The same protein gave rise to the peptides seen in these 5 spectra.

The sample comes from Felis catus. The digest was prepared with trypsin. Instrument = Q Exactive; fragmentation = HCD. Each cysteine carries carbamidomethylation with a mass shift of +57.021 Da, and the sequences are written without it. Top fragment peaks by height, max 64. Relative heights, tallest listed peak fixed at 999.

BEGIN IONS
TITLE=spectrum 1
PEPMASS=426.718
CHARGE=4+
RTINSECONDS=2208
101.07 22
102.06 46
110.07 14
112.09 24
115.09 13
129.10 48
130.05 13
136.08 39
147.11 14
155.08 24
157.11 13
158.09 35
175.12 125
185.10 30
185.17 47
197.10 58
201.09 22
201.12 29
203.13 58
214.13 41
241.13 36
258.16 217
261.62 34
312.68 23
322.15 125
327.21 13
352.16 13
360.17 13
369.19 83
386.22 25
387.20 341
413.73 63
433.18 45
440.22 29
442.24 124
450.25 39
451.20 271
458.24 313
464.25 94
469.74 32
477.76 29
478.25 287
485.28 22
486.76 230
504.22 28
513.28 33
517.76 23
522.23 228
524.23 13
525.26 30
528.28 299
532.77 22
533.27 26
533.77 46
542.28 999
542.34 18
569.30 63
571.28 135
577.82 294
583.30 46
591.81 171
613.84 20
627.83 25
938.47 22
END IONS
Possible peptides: {"GRLDEVREQVAEM[Oxidation]R": "99%"}
Ion assignments:
y1	175.12
y2	322.15
y3	451.20
y4	522.23
y4++	261.62
y8++	517.76
b2	214.13
b3	327.21
b4	442.24
b5	571.28
b7++	413.73
b8++	478.25
b9++	542.28
b10++	591.81
y1-H2O	157.11
y1-NH3	158.09
y2-CH4SO	258.16
y3-CH4SO	387.20
y3-H2O	433.18
y4-CH4SO	458.24
y4-H2O	504.22
b2-NH3	197.10
b8-NH3	938.47
b8-NH3++	469.74
b9-H2O++	533.27
b10-NH3++	583.30
int AE	201.09
int VREQ	513.28
immonium Q	101.07
immonium E	102.06
immonium R-NH3	112.09

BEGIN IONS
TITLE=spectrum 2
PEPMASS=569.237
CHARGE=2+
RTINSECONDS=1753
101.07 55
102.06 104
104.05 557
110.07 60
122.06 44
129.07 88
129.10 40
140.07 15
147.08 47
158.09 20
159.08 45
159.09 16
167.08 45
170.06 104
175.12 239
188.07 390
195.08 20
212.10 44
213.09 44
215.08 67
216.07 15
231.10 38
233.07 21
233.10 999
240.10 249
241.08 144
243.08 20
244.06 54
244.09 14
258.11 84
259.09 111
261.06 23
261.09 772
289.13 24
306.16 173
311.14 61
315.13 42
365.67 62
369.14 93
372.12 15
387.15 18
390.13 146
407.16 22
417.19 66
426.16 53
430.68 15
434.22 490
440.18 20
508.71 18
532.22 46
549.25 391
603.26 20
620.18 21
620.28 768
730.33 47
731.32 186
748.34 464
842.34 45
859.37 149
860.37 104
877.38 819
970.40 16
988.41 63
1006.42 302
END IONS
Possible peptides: {"MEEQADQMR": "99%"}
Ion assignments:
y1	175.12
y2	306.16
y3	434.22
y4	549.25
y5	620.28
y6	748.34
y7	877.38
y8	1006.42
b2	261.09
b3	390.13
y1-NH3	158.09
y2-NH3	289.13
y3-NH3	417.19
y4-NH3	532.22
y6-H2O	730.33
y6-NH3	731.32
y6-H2O++	365.67
y7-H2O	859.37
y7-NH3++	430.68
y8-H2O	988.41
b2-H2O	243.08
b3-H2O	372.12
a2	233.10
int EE-CO	231.10
int EQ-H2O	240.10
int EE-H2O	241.08
int DQ	244.09
int EQ	258.11
int EE	259.09
int QAD	315.13
int EEQ-H2O	369.14
int EEQ	387.15
immonium Q	101.07
immonium E	102.06
immonium M	104.05

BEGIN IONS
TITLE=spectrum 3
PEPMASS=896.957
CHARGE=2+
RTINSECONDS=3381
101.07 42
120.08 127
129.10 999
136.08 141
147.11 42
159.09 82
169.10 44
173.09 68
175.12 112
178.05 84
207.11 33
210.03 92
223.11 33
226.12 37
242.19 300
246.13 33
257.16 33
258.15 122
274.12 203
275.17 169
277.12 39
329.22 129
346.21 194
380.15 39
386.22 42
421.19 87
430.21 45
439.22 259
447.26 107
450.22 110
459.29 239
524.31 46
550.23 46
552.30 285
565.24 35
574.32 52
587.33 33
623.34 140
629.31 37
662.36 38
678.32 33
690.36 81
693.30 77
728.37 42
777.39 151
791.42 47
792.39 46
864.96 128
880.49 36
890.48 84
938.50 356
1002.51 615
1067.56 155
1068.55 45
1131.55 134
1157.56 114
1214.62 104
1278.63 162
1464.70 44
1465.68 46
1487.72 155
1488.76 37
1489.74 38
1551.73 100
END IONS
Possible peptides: {"LKSWFEPLVQDM[Oxidation]QR": "99%"}
Ion assignments:
y1	175.12
y3	450.22
y4	565.24
y5	693.30
y8	1002.51
y9	1131.55
y10	1278.63
y11	1464.70
y12	1551.73
b2	242.19
b3	329.22
b5	662.36
b6	791.42
y3-CH4SO	386.22
y6-CH4SO	728.37
y9-CH4SO	1067.56
y10-CH4SO	1214.62
parent-CH4SO++	864.96
int SWF	421.19
int SWFE	550.23
immonium Q	101.07
immonium F	120.08
immonium W	159.09

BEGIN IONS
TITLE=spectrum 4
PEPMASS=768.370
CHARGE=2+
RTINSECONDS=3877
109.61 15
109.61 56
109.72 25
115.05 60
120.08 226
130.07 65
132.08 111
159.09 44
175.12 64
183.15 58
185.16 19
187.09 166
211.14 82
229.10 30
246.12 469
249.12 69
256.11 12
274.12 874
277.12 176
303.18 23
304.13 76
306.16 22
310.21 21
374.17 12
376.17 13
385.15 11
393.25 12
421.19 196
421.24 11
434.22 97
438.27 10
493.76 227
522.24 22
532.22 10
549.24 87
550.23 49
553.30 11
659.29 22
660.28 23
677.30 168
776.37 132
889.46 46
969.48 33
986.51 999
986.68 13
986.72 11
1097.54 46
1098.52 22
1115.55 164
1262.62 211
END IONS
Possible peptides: {"SWFEPLVQDMQR": "99%"}
Ion assignments:
y1	175.12
y2	303.18
y3	434.22
y4	549.24
y5	677.30
y6	776.37
y7	889.46
y8	986.51
y8++	493.76
y9	1115.55
y10	1262.62
b2	274.12
b3	421.19
b4	550.23
y5-H2O	659.29
y5-NH3	660.28
y9-H2O	1097.54
y9-NH3	1098.52
b2-H2O	256.11
b4-H2O	532.22
b8-H2O	969.48
a2	246.12
a4	522.24
int PL-CO	183.15
int PL	211.14
int FE-CO	249.12
int FE	277.12
int PLV	310.21
int FEP	374.17
int PLVQ	438.27
int PLVQD	553.30
immonium F	120.08
immonium W	159.09

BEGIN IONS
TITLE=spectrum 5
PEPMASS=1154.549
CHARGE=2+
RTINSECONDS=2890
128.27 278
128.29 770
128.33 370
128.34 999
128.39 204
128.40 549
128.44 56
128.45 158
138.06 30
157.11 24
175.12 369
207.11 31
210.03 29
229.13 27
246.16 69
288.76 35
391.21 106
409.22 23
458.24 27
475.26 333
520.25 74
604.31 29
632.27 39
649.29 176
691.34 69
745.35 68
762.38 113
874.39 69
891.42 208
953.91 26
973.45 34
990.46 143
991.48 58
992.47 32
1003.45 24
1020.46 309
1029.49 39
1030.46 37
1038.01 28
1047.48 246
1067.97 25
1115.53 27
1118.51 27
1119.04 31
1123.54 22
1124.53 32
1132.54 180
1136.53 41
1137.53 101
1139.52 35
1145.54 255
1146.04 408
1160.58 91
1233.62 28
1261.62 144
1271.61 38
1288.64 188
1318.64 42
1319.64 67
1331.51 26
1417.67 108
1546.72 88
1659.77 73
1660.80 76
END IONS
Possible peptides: {"AYREELEEQLGPMASETQAR": "99%"}
Ion assignments:
y1	175.12
y2	246.16
y4	475.26
y5	604.31
y6	691.34
y9	990.46
y10	1047.48
y11	1160.58
y12	1288.64
y13	1417.67
y19++	1119.04
b3	391.21
b4	520.25
b5	649.29
b6	762.38
b7	891.42
b8	1020.46
b10	1261.62
b11	1318.64
b13	1546.72
y1-H2O	157.11
y2-NH3	229.13
y4-NH3	458.24
y9-NH3	973.45
y10-H2O	1029.49
y10-NH3	1030.46
y12-NH3	1271.61
b5-NH3	632.27
b6-NH3	745.35
b7-NH3	874.39
a2	207.11
a8	992.47
parent-H2O++	1145.54
parent-NH3++	1146.04
b11 M+1	1319.64

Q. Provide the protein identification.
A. Apolipoprotein E (NOP53, A0ABI7Y5R7).

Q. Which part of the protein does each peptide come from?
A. AYREELEEQLGPMASETQAR (304-323), GRLDEVREQVAEMR (447-460), MEEQADQMR (463-471), LKSWFEPLVQDMQR (481-494), SWFEPLVQDMQR (483-494).

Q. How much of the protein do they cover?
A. Covered: 57 of 519 residues = 11%.